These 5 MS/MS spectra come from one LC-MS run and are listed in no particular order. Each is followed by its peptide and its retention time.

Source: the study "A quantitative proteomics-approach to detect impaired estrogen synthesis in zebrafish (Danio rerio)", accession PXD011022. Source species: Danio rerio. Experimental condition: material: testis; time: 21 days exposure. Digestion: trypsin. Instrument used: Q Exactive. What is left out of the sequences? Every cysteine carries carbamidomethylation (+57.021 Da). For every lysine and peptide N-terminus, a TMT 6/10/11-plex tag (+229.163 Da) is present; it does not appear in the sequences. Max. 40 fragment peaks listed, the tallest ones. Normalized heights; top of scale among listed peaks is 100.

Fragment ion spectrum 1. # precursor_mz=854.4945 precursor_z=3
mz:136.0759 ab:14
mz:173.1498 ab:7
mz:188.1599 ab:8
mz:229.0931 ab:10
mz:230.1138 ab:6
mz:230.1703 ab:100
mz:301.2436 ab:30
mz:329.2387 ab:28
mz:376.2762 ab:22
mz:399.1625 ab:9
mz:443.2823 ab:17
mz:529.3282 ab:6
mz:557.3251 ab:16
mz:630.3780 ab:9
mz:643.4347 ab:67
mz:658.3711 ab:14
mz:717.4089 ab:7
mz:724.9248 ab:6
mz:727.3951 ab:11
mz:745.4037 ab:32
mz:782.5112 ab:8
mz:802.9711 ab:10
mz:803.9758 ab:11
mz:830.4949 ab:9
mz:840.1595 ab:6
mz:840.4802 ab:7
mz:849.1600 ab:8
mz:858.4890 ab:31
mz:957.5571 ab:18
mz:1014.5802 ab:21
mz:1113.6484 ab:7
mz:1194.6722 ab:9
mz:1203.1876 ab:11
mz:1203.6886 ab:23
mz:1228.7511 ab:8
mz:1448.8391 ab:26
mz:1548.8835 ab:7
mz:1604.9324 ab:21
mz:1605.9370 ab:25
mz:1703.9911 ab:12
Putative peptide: VNNTSLVGVGYTQSLRPGIK (confidence 99%)
Matched peaks: imm(Y) at 136.0759, internal-NN at 229.0931, internal-TQ at 230.1138, tag ion at 230.1703, a(1) at 301.2436, b(1) at 329.2387, y(1) at 376.2762, b(2) at 443.2823, a(3) at 529.3282, b(3) at 557.3251, a(4) at 630.3780, y(4) at 643.4347, b(4) at 658.3711, a(5) at 717.4089, y(11)(2+) at 724.9248, b(5)-H2O at 727.3951, b(5) at 745.4037, y(5)-NH3 at 782.5112, y(13)(2+) at 802.9711, a(6) at 830.4949, b(6)-H2O at 840.4802, b(6) at 858.4890, b(7) at 957.5571, b(8) at 1014.5802, b(9) at 1113.6484, y(9) at 1228.7511, y(11) at 1448.8391, y(13) at 1604.9324, y(13) M+1 at 1605.9370, y(14) at 1703.9911
tR = 40.9 min

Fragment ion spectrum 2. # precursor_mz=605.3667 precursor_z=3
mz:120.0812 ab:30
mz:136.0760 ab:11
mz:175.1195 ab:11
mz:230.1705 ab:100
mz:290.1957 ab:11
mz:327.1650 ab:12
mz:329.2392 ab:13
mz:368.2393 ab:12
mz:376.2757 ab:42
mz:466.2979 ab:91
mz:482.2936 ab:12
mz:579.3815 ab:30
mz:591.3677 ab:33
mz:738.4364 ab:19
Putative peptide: VHLVGIDIFTNK (confidence 99%)
Matched peaks: imm(F) at 120.0812, tag ion at 230.1705, b(3)(2+) at 290.1957, b(1) at 329.2392, b(5)(2+) at 368.2393, y(1) at 376.2757, b(2) at 466.2979, b(7)(2+) at 482.2936, b(3) at 579.3815, y(3) at 591.3677, y(4) at 738.4364
tR = 77.6 min

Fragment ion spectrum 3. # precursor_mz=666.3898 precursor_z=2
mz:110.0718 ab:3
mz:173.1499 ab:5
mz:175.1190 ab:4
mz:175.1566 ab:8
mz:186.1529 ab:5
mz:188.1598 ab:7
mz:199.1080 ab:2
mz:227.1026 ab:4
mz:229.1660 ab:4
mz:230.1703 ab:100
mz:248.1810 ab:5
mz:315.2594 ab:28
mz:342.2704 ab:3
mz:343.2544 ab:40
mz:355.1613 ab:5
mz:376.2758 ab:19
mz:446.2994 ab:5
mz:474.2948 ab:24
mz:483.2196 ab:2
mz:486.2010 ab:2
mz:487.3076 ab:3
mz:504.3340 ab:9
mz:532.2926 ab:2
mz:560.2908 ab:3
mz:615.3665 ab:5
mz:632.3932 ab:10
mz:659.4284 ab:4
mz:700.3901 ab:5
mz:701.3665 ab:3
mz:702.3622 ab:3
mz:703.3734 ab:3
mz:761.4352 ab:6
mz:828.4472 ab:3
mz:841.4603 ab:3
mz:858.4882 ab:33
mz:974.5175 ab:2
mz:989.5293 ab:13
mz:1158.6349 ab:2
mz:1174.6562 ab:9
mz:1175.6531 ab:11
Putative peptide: IMPEQQK (confidence 99%)
Matched peaks: internal-PE-CO at 199.1080, internal-PE at 227.1026, tag ion at 230.1703, a(1) at 315.2594, b(1) at 343.2544, internal-PEQ at 355.1613, y(1) at 376.2758, a(2) at 446.2994, b(2) at 474.2948, internal-PEQQ at 483.2196, internal-MPEQ at 486.2010, y(2)-NH3 at 487.3076, y(2) at 504.3340, y(3)-NH3 at 615.3665, y(3) at 632.3932, b(4) at 700.3901, y(4) at 761.4352, b(5) at 828.4472, y(5)-NH3 at 841.4603, y(5) at 858.4882, y(6) at 989.5293
tR = 20.7 min

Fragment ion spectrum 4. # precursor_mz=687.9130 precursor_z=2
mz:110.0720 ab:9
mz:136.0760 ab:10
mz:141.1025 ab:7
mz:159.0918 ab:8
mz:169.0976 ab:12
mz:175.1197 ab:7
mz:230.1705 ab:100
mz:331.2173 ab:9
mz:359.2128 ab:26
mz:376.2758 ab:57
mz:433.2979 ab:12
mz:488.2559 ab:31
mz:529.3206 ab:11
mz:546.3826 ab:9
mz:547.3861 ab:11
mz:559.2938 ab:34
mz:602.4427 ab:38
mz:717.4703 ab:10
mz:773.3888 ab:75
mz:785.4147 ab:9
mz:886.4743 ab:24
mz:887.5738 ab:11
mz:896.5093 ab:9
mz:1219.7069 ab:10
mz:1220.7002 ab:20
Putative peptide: EEAVDLLK (confidence 99%)
Matched peaks: tag ion at 230.1705, a(1) at 331.2173, b(1) at 359.2128, y(1) at 376.2758, b(2) at 488.2559, b(3) at 559.2938, y(3) at 602.4427, y(4) at 717.4703, b(5) at 773.3888, b(6) at 886.4743, y(6) at 887.5738
tR = 41.9 min

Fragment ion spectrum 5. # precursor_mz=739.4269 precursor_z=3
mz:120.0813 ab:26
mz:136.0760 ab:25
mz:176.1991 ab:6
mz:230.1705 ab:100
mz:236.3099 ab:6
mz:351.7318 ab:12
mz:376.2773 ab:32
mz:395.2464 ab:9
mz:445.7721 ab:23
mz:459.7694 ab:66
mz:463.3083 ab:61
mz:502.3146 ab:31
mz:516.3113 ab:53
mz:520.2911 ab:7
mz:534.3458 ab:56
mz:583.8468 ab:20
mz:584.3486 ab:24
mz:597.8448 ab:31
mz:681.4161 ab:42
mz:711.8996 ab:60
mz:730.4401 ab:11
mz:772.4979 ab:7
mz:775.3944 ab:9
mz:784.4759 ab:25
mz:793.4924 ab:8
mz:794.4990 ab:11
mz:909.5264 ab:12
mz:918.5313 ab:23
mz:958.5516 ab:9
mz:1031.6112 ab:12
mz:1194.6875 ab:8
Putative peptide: KDSELYLDLFASK (confidence 99%)
Matched peaks: imm(F) at 120.0813, imm(Y) at 136.0760, tag ion at 230.1705, b(2)(2+) at 351.7318, y(1) at 376.2773, b(3)(2+) at 395.2464, b(4)(2+) at 459.7694, y(2) at 463.3083, b(5)(2+) at 516.3113, y(3) at 534.3458, b(6)(2+) at 597.8448, y(4) at 681.4161, b(8)(2+) at 711.8996, y(5) at 794.4990, y(6) at 909.5264, b(4) at 918.5313, b(5) at 1031.6112, b(6) at 1194.6875
tR = 86.3 min